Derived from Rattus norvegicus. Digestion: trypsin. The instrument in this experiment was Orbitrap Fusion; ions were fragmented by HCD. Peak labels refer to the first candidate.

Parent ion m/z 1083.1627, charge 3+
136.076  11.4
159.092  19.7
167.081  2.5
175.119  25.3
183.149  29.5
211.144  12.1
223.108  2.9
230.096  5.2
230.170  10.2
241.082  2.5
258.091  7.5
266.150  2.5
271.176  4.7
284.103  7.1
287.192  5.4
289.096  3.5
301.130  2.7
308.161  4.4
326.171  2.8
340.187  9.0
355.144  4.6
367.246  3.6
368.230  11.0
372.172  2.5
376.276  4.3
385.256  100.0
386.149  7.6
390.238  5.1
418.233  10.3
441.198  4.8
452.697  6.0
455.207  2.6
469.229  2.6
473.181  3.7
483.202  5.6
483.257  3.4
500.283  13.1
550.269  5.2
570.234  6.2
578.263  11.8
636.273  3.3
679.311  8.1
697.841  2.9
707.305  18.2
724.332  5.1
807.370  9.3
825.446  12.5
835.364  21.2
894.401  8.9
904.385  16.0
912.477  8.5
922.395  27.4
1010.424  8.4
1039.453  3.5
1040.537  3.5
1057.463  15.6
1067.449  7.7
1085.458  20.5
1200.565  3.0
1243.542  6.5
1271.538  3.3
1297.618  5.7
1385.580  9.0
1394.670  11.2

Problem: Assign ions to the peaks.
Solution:
imm Y: 136.08
imm W: 159.09
y1: 175.12
internal PL-CO: 183.15
internal PL: 211.14
internal PC(cam)-CO: 230.10
whole tag: 230.17
internal PC(cam): 258.09
y2-NH3: 271.18
b1: 287.19
internal C(cam)Q: 289.10
internal WN: 301.13
y5(2+): 308.16
internal PLD: 326.17
internal PLE: 340.19
internal PPC(cam): 355.14
y3-H2O: 367.25
y3-NH3: 368.23
y3: 385.26
internal PC(cam)Q: 386.15
a2: 390.24
b2: 418.23
internal PLDD: 441.20
internal PLEE: 469.23
internal PC(cam)QS: 473.18
internal PPC(cam)Q: 483.20
y4-NH3: 483.26
y4: 500.28
a3: 550.27
internal PPC(cam)QS: 570.23
b3: 578.26
a4: 679.31
y12(2+): 697.84
b4: 707.31
a5: 807.37
y7: 825.45
b5: 835.36
a6: 894.40
b6-H2O: 904.39
y8: 912.48
b6: 922.40
y9: 1040.54
a7: 1057.46
b7-H2O: 1067.45
b7: 1085.46
y10: 1200.57
a8: 1243.54
b8: 1271.54
y11: 1297.62
b9: 1385.58
y12: 1394.67

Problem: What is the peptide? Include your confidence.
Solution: {"(tmt)-GMC(cam)EQSYWNPLEEPPC(cam)QSPLDDPLR": 0.99}